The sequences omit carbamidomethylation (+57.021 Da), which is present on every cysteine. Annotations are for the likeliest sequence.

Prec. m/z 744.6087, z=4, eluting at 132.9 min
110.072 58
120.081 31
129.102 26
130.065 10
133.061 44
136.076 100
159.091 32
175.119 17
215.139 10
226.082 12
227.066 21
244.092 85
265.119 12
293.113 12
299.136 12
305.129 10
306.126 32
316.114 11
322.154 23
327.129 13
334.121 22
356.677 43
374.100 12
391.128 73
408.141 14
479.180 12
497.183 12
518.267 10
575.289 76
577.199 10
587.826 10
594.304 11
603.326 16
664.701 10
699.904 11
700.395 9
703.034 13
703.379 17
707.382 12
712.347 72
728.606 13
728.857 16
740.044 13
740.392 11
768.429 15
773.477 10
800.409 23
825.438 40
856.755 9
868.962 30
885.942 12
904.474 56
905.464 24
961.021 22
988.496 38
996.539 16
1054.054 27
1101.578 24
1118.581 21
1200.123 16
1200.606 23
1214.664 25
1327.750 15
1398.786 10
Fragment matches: y1 = 175.119, y5 = 518.267, y6 = 575.289, y7 = 712.347, y7^2 = 356.677, y8 = 825.438, y9 = 988.496, y10 = 1101.578, y11 = 1214.664, y12 = 1327.750, y13 = 1398.786, y13^2 = 699.904, y14^2 = 768.429, y16^2 = 868.962, y17^2 = 904.474, y17^3 = 603.326, y18^2 = 961.021, y19^2 = 996.539, y19^3 = 664.701, y20^2 = 1054.054, y20^3 = 703.034, y21^2 = 1118.581, y22^2 = 1200.123, y22^3 = 800.409, b2 = 244.092, b3 = 391.128, b4 = 577.199, b2-H2O = 226.082, b2-NH3 = 227.066, b3-CH4SO = 327.129, b3-NH3 = 374.100, parent-CH4SO^4 = 728.606, int(YE-CO) = 265.119, int(YE) = 293.113, int(M[+15.9949]W-CO) = 306.126, int(EDA) = 316.114, int(M[+15.9949]W) = 334.121, int(YED) = 408.141, int(YEDA) = 479.180, int(M[+15.9949]WY) = 497.183, immonium H = 110.072, immonium Y = 136.076, immonium W = 159.091, parent-CH4SO^4+i = 728.857
What it could be: {"DQM[+15.9949]WYEDALASNHAIILYLHGNAGTR": "99%"}
Bonds covered: 20 of 25
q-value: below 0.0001
Protein: Lysophosphatidylserine lipase ABHD12 (Abhd12, Q99LR1)
Protein's organism: Mus musculus
Precursor neutral mass: 2974.406 Da
Order not shown by the fragments: D1-Q2, S11-N12, N22-T25

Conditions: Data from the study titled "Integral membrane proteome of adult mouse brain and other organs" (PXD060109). Derived from Mus musculus. Label-free quantitative proteomics of integral membrane fractions from brain and other organs of adult wild-type mice, used to compare the abundance of calcium transport systems (PMCA, NCX, SERCA) across tissues. There is one run per tissue. Sample conditions: genotype: wild type; material: bladder; extract: integral membrane fraction (carbonate-extracted); time: adult. The enzyme used for digestion was trypsin.